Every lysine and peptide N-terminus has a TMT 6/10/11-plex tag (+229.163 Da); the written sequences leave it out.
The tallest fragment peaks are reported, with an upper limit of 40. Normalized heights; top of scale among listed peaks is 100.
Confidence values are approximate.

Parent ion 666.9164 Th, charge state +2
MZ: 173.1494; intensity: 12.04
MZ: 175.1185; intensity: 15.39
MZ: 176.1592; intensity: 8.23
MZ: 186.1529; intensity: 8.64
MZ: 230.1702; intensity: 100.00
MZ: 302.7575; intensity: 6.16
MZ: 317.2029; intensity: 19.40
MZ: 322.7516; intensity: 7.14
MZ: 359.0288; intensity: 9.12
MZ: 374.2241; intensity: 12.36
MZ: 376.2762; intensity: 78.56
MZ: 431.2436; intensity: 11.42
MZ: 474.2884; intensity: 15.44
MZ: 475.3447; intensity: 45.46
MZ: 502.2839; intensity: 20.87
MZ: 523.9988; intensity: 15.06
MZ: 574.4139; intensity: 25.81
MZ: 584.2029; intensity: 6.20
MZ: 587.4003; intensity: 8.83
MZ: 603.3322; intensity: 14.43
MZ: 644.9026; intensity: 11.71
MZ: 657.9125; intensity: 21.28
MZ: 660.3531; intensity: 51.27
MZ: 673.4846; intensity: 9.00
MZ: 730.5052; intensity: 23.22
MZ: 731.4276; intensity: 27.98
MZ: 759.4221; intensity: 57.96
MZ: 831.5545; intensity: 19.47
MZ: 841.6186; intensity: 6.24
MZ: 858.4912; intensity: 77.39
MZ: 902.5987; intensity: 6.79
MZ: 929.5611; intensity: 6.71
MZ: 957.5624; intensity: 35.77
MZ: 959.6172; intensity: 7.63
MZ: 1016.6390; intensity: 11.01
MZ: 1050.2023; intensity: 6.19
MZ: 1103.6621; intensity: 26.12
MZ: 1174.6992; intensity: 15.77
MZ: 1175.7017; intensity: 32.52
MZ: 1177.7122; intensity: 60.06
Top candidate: SGGATGVVVK
Probability correct: 99%
Molecular formula: C53[13C]8H107N13[15N]2O17 | Monoisotopic mass: 1331.8178 Da | Matched intensity: 73% | Protein match: Regulator of MON1-CCZ1 (RMC1, A0A8C0NXQ8) | Protein positions: 40-49 | Species: Canis lupus | Observed mass: 1331.818 Da
Identified fragments:
376.2762: y1
475.3447: y2
574.4139: y3
673.4846: y4
730.5052: y5
831.5545: y6
902.5987: y7
959.6172: y8
1016.6390: y9
317.2029: b1
374.2241: b2
431.2436: b3
502.2839: b4
603.3322: b5
660.3531: b6
759.4221: b7
858.4912: b8
957.5624: b9
474.2884: a4
731.4276: a7
929.5611: a9
657.9125: precursor-H2O++
230.1702: intact tag

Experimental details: The sample was prepared from Canis lupus familiaris. Conditions of this sample: strain: MDCK-II. The proteins had been digested by trypsin. Spectrometer: Orbitrap Fusion Lumos.